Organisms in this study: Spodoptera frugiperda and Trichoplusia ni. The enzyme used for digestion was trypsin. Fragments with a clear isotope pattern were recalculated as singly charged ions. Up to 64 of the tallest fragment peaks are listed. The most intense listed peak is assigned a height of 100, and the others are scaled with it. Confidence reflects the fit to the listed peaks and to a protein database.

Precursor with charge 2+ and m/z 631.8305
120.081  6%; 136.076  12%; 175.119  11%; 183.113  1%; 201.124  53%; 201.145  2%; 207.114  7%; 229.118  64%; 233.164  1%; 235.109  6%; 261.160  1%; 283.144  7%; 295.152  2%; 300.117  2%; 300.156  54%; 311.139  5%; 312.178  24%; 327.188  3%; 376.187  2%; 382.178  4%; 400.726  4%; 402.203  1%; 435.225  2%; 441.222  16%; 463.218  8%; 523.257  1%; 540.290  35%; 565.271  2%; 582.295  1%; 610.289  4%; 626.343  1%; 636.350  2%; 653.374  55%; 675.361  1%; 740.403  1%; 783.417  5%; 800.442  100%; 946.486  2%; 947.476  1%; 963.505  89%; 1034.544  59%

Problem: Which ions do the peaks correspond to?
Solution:
175.119  y1
312.178  y2
441.222  y3
540.290  y4
653.374  y5
327.188  y5(2+)
800.442  y6
400.726  y6(2+)
963.505  y7
1034.544  y8
229.118  b2
300.156  b3
463.218  b4
610.289  b5
295.152  y2-NH3
523.257  y4-NH3
636.350  y5-NH3
783.417  y6-NH3
946.486  y7-NH3
201.124  a2
435.225  a4
582.295  a5
207.114  AY-CO internal
233.164  FL-CO internal
235.109  AY internal
261.160  FL internal
283.144  YF-CO internal
311.139  YF internal
382.178  AYF internal
120.081  Imm-F
136.076  Imm-Y

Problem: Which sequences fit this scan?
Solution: DLAYFLVEHR (firm, 99%)

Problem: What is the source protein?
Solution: SFRICE_000182 (SFRICE_000182, A0A2H1W247, Spodoptera frugiperda), residues 342 to 351 (shared; other genes: 3).

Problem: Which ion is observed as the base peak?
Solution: The signal at m/z 800.442 corresponds to y6, namely the last 6 residues (FLVEHR), charge 1+.